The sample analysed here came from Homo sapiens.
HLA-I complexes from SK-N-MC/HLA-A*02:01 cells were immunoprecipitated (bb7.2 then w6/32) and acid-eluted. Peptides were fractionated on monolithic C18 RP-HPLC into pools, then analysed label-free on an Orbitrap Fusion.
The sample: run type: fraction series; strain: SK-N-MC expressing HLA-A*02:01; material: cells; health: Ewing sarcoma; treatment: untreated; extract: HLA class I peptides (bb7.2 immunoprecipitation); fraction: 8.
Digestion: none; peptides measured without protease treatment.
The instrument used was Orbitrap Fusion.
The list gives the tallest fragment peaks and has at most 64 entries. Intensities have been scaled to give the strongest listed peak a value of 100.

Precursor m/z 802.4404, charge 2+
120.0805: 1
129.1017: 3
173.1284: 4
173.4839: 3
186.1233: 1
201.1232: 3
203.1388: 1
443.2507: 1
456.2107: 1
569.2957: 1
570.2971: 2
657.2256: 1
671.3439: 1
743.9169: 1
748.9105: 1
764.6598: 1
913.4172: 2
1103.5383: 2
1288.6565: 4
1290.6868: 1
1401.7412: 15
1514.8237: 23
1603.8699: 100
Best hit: SLLEEQFQQGKLLA (99%)
Mods: none
Formula: C72H118N18O23
Mass error: +2.8 ppm
Matched intensity: 89%
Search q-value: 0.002
Organism: Homo sapiens
Residues the ladder does not order: S1-L2, L3-E4, E5-Q9, G10-K11
Fragment ions:
120.0805: 1 "immonium F"
129.1017: 3 "?"
173.1284: 4 "a2"
173.4839: 3 "?"
186.1233: 1 "?"
201.1232: 3 "b2"
203.1388: 1 "y2"
443.2507: 1 "b4"
456.2107: 1 "?"
569.2957: 1 "?"
570.2971: 2 "?"
657.2256: 1 "?"
671.3439: 1 "?"
743.9169: 1 "?"
748.9105: 1 "b13-H2O(2+)"
764.6598: 1 "?"
913.4172: 2 "?"
1103.5383: 2 "b9"
1288.6565: 4 "b11"
1290.6868: 1 "?"
1401.7412: 15 "b12"
1514.8237: 23 "b13"
1603.8699: 100 "precursor"